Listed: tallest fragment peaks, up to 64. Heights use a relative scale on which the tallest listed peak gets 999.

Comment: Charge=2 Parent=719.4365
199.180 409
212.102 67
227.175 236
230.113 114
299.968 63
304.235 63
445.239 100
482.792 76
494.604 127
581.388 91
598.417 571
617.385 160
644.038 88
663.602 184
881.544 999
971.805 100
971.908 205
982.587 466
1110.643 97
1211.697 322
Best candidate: LITQTPLLINSPK, 90%
Monoisotopic mass: 1436.8603 Da
Precursor error: -1.3 ppm
Bond coverage: 5 of 12
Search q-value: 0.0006
Peak assignments: 199.180: a2; 212.102: TQ-H2O internal; 227.175: b2; 230.113: TQ internal; 445.239: y4; 482.792: y9-H2O++; 881.544: y8; 982.587: y9; 1110.643: y10; 1211.697: y11

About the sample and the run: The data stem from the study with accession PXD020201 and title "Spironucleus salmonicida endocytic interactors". Source organism: Spironucleus salmonicida. Recorded for this sample: extract: native anti-HA co-immunoprecipitation eluate. Enzyme used for proteolysis: trypsin. Measured on Orbitrap Fusion Lumos.